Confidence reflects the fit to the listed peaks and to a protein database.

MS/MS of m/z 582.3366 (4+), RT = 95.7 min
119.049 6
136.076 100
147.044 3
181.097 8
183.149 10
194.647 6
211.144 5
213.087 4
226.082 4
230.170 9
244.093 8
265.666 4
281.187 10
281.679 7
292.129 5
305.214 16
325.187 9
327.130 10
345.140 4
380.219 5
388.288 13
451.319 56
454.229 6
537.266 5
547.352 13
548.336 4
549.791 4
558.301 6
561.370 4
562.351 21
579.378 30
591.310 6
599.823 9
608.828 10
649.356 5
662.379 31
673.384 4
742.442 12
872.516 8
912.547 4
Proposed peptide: NK(+304.21)DPLNETVVGLYQK(+304.21) (prob. 99%)
Modifications: a TMTpro tag on K2 and a TMTpro tag on K15
Precursor mass error: -0.7 ppm
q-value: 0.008
Measured neutral mass: 2325.317 Da
Order taken from the database: N1-K2, N6-E7, G11-L12
Ions assigned: immonium Y at 136.076, internal PL-CO at 183.149, internal PL at 211.144, internal DP at 213.087, internal NE-H2O at 226.082, internal NE at 244.093, b2-NH3++ at 265.666, y2-NH3++ at 281.679, internal YQ at 292.129, intact tag at 305.214, internal PLN at 325.187, internal NET-H2O at 327.130, internal NET at 345.140, b4++ at 380.219, y1 at 451.319, internal PLNE at 454.229, b2 at 547.352, internal K(+304.21)D at 548.336, b7-NH3++ at 549.791, b7++ at 558.301, y2-H2O at 561.370, y2-NH3 at 562.351, y2 at 579.378, b8-H2O++ at 599.823, b8++ at 608.828, b9-H2O++ at 649.356, b3 at 662.379, y3 at 742.442, b5 at 872.516, y5 at 912.547

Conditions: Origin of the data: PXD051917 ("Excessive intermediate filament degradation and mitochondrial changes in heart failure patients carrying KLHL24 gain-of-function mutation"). The sample was obtained from Homo sapiens. The proteins underwent trypsin digestion. Run on Orbitrap Exploris 480, fragmented with HCD.